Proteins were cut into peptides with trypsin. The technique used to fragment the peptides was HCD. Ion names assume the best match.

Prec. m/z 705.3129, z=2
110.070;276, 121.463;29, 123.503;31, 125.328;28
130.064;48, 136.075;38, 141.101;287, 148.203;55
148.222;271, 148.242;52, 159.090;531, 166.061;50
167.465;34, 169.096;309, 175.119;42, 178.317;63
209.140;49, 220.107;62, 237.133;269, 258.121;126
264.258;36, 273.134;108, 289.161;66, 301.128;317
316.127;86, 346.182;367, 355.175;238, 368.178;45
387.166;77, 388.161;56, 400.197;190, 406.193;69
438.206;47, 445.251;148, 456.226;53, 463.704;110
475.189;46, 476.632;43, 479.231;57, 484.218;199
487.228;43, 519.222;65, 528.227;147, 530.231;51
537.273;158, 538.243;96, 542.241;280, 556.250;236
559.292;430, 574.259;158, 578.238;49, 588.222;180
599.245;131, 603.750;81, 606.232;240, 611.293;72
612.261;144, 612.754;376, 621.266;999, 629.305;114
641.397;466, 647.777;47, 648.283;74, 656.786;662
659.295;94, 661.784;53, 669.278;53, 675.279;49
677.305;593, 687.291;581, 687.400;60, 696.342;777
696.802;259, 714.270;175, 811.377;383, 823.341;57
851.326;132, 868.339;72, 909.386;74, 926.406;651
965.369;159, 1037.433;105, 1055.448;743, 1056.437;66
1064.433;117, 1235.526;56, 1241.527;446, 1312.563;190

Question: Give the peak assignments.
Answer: 175.119 = y1; 289.161 = y3; 346.182 = y4; 445.251 = y5; 559.292 = y6; 811.377 = y8; 406.193 = y8 2+; 926.406 = y9; 463.704 = y9 2+; 1055.448 = y10; 528.227 = y10 2+; 1241.527 = y11; 621.266 = y11 2+; 1312.563 = y12; 656.786 = y12 2+; 169.096 = b2; 355.175 = b3; 484.218 = b4; 599.245 = b5; 714.270 = b6; 851.326 = b7; 965.369 = b8; 1064.433 = b9; 909.386 = y9-NH3; 1037.433 = y10-H2O; 519.222 = y10-H2O 2+; 612.261 = y11-H2O 2+; 612.754 = y11-NH3 2+; 647.777 = y12-H2O 2+; 141.101 = a2; 456.226 = a4; 696.802 = prec-NH3 2+; 258.121 = int AW; 316.127 = int WE; 387.166 = int AWE; 110.070 = imm(H); 159.090 = imm(W); 648.283 = y12-H2O 2+ 13C

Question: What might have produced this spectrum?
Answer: PAWEDDHNVGGGR
Match confidence: almost certain, 99%
Other contenders: -

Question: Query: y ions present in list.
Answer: y1, y3, y4, y5, y6, y8, y9, y10, y11 and y12.

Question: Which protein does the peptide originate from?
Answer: Eukaryotic translation initiation factor 4E-4 (AAT19DRAFT_8595, A0A2T0AHN7, Rhodotorula toruloides), residues 186 to 198 (shared; other genes: 2).

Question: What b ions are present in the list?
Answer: b2, b3, b4, b5, b6, b7, b8 and b9.

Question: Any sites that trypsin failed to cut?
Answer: None were missed.